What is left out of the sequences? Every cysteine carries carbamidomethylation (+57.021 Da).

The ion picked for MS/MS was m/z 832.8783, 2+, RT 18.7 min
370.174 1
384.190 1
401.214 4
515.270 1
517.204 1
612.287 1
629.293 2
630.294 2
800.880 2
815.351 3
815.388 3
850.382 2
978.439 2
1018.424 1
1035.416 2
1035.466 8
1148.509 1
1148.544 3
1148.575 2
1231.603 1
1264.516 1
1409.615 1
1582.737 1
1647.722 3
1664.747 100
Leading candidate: SPANM[Oxidation]LGYWNNPER, very high
Molecular formula: C72H105N21O23S
Cleavages seen: 8 of 13
Assigned peaks: 1664.747 -> parent, 1035.466 -> y8, 401.214 -> y3, 815.388 -> y6, 1148.544 -> y9, 800.880 -> parent-CH4SO++, 978.439 -> y7, 630.294 -> b6, 629.293 -> y5, 850.382 -> b8, 1018.424 -> y8-NH3, 612.287 -> b6-H2O, 517.204 -> b5, 384.190 -> y3-NH3, 1409.615 -> y11, 370.174 -> b4

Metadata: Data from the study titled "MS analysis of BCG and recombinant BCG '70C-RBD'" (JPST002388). The sample: organism: Mycobacterium bovis BCG; medium: Sauton medium; extract: SDS-PAGE gel band, in-gel trypsin digest. For digestion, trypsin was used. Mass spectrometer: TripleTOF 5600.